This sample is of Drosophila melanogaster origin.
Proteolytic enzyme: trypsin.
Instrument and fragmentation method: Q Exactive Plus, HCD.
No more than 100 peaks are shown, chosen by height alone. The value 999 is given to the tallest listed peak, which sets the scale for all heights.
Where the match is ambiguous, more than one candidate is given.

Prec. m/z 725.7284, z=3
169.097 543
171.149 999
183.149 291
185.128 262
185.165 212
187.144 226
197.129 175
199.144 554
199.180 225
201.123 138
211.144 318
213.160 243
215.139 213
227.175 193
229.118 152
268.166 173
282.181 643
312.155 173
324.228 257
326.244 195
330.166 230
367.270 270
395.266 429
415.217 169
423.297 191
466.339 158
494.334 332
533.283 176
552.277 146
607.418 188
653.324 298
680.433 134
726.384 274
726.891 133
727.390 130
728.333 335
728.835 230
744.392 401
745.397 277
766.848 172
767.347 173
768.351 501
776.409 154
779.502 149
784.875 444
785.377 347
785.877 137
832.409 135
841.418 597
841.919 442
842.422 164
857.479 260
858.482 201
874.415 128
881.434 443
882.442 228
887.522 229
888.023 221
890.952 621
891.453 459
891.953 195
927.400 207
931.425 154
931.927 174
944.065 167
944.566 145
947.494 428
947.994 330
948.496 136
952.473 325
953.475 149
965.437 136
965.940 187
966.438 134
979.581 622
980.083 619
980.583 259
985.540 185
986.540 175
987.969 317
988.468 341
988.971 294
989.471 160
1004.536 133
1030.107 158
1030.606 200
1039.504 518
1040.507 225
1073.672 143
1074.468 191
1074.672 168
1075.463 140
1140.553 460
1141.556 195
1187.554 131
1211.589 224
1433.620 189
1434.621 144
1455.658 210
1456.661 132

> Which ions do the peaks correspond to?
169.097: b2
183.149: internal-PI-CO
185.128: y1
185.165: internal-IV-CO
199.180: internal-II-CO
201.123: internal-LD-CO
211.144: internal-PI
213.160: internal-IV
227.175: internal-II
229.118: internal-LD
282.181: b3
312.155: internal-LDT-H2O
324.228: internal-PII
326.244: internal-IIV
330.166: internal-LDT
367.270: a4
395.266: b4
415.217: y3
423.297: internal-PIIV
466.339: a5
494.334: b5
552.277: y4
607.418: b6
653.324: y5
728.333: y13²⁺
728.835: y13²⁺ iso1
768.351: y6
784.875: y14²⁺
785.377: y14²⁺ iso1
785.877: y14²⁺ iso2
832.409: y15-H2O²⁺
841.418: y15²⁺
841.919: y15²⁺ iso1
842.422: y15²⁺ iso2
881.434: y7
882.442: y7 iso1
890.952: y16²⁺
891.453: y16²⁺ iso1
891.953: y16²⁺ iso2
947.494: y17²⁺
947.994: y17²⁺ iso1
948.496: y17²⁺ iso2
952.473: y8
953.475: y8 iso1
1039.504: y9
1040.507: y9 iso1
1140.553: y10
1141.556: y10 iso1
1211.589: y11
1455.658: y13
1456.661: y13 iso1

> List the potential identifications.
APIIVLLDEATSALDTHTER[Label:13C(6)15N(4)]
Probability correct: 90%
Not ruled out: nothing close

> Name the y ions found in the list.
y1, y3, y4, y5, y6, y7, y8, y9, y10, y11, y13, y14, y15, y16 and y17.

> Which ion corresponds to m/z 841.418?
It is y15²⁺ at m/z 841.418: the last 15 residues (LLDEATSALDTHTER), charge 2+.

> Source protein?
ATP-binding cassette sub-family B member 6 (Hmt-1, Q9VF20), residues 730 to 749.